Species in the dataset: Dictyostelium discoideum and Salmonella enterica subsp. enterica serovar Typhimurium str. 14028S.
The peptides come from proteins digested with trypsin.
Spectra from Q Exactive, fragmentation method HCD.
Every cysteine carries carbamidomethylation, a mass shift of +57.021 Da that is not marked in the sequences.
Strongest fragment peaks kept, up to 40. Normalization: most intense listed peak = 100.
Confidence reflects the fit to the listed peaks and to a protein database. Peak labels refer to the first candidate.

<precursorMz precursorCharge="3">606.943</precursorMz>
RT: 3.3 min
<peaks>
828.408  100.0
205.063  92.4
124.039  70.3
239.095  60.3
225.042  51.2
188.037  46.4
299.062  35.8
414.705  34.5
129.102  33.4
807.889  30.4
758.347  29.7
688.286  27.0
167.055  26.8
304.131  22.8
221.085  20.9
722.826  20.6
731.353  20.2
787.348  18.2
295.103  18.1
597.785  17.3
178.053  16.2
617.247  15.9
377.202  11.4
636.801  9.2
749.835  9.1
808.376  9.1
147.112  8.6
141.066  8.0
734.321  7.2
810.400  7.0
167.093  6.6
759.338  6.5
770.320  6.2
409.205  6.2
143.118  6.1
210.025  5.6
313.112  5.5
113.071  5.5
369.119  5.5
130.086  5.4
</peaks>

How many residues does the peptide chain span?
17 residues.

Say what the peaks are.
y1-H2O = 129.102, y1-NH3 = 130.086, b2-CH4SO = 141.066, y1 = 147.112, b2 = 205.063, b3 = 304.131, y3 = 377.202, y7++ = 414.705, y11++ = 636.801, y13++ = 722.826, y6 = 731.353, y14-NH3++ = 749.835, y14++ = 758.347, y15++ = 807.889, y7-H2O = 810.400, y7 = 828.408

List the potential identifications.
GM(ox)VAGDSKNDPPQETEK
Match confidence: 99%

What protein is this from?
Elongation factor 1-alpha (eef1a1, P0CT31, Dictyostelium discoideum), residues 311 to 327 (not unique: other genes encoding it, 1).

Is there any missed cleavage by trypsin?
The sequence shows 1: after K8.